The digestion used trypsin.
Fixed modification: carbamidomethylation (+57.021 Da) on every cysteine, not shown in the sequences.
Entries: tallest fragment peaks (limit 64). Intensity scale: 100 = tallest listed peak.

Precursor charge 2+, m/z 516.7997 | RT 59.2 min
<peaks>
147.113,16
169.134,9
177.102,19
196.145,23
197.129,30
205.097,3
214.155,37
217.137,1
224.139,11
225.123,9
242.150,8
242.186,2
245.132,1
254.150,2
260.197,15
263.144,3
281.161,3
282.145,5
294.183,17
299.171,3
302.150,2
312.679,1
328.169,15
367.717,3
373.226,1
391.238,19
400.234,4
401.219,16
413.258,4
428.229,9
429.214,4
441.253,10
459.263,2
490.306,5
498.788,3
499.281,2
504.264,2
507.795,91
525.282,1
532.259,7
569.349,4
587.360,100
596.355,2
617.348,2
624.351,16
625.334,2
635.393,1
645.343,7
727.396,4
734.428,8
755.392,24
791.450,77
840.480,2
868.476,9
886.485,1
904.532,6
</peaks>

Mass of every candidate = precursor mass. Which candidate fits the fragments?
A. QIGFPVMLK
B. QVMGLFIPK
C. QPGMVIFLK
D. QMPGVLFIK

Option A, QIGFPVMLK. Matching the b and y ions to the spectrum gives 13 for A, 3 for B, 4 for C and 4 for D.

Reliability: 99%
Annotated peaks: 147.113 is y1, 169.134 is int(PV-CO), 177.102 is int(GF-CO), 197.129 is int(PV), 205.097 is int(GF), 214.155 is a2, 217.137 is int(ML-CO), 224.139 is b2-H2O, 225.123 is b2-NH3, 242.150 is b2, 242.186 is y2-H2O, 245.132 is int(ML), 260.197 is y2, 281.161 is b3-H2O, 282.145 is b3-NH3, 294.183 is y5²⁺, 299.171 is b3, 302.150 is int(GFP), 328.169 is int(PVM), 367.717 is y6²⁺, 373.226 is y3-H2O, 391.238 is y3, 401.219 is int(GFPV), 428.229 is b4-H2O, 429.214 is b4-NH3, 441.253 is int(PVML), 490.306 is y4, 507.795 is prec-H2O²⁺, 525.282 is b5-H2O, 587.360 is y5, 624.351 is b6-H2O, 625.334 is b6-NH3, 734.428 is y6, 755.392 is b7-H2O, 791.450 is y7, 868.476 is b8-H2O, 886.485 is b8, 904.532 is y8